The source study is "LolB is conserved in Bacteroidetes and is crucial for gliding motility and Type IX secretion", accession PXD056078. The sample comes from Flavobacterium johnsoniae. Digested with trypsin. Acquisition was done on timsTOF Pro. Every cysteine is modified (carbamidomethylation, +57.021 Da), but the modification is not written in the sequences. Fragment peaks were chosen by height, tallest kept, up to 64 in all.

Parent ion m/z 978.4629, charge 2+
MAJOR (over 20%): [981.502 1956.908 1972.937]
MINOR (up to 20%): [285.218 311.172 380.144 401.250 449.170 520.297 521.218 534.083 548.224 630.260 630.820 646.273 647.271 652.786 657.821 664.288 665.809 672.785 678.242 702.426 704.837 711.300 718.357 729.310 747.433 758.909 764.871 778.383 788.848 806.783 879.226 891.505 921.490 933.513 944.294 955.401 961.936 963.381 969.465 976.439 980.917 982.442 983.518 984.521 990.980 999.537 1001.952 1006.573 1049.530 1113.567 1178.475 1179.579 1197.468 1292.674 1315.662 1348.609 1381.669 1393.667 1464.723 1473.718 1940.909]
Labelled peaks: 520.297: y4, 747.433: y6, 921.490: y8, 1049.530: y9, 380.144: b3, 664.288: b6, 646.273: b6-H2O, 647.271: b6-NH3, 969.465: precursor-H2O²⁺
Peptide call: EYSNAVNEQSSNLMTIR (90%)
Modifications: none; Chemical formula: C80H130N24O31S; Mass error: +3.0 ppm; Matched intensity: 10%; Cleavages seen: 6 of 16; Precursor neutral mass: 1954.911 Da; Stretches of unproven order: E1-S3, N4-V6, N7-E8, N12-L13, M14-R17